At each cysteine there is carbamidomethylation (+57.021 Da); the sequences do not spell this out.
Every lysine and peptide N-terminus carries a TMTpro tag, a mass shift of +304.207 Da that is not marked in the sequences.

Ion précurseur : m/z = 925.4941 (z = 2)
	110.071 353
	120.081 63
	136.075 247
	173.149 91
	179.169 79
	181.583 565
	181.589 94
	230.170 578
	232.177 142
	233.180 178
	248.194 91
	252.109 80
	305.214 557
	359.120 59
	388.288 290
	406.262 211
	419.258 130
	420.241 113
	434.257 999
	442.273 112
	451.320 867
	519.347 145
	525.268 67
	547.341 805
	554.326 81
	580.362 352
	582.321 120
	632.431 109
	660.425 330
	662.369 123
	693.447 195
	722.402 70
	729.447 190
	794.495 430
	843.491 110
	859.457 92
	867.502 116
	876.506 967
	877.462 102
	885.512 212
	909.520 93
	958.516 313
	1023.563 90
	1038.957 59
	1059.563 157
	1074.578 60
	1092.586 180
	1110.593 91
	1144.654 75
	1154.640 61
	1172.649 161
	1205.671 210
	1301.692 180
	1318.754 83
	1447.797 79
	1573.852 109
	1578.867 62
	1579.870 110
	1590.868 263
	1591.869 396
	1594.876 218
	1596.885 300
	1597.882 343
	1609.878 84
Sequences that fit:
1. ELIS[Phospho]NDTLEK | near certain, 99%
Mods: phosphorylation on S4; Calculated mass: 1848.9731 Da; Matched intensity: 54%; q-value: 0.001; Source protein: Uncharacterized protein (PF3D7_0910200, Q8I350); Residues: 394-403; Protein's organism: Plasmodium falciparum; Precursor neutral mass: 1848.974 Da
Ion assignments:
mz,ion
451.320,y1
580.362,y2
693.447,y3
794.495,y4
909.520,y5
1023.563,y6
434.257,b1
547.341,b2
660.425,b3
1092.586,y7-98
1205.671,y8-98
1318.754,y9-98
729.447,b4-98
843.491,b5-98
958.516,b6-98
1059.563,b7-98
1172.649,b8-98
1301.692,b9-98
406.262,a1
519.347,a2
632.431,a3
876.506,precursor-98^2+
305.214,cleaved tag

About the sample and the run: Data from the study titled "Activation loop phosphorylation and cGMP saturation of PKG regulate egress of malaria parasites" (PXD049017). Sample organism: Plasmodium falciparum 3D7. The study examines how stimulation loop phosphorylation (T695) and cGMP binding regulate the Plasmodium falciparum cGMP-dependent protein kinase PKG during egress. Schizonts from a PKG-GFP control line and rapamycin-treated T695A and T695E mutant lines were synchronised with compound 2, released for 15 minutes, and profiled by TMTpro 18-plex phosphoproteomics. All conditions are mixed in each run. Sample conditions: strain: 3D7; material: schizonts; treatment: compound 2 for 2 h then washout for 15 min; extract: phosphopeptides (SMOAC TiO2 and Fe-NTA), high pH reversed-phase fraction; tmt mix: PKG-GFP control, pkg T695A and pkg T695E lines (rapamycin treated), 3 biological x 2 technical replicates; fraction: 4. The peptides come from proteins digested with trypsin. Instrument: Orbitrap Eclipse, HCD.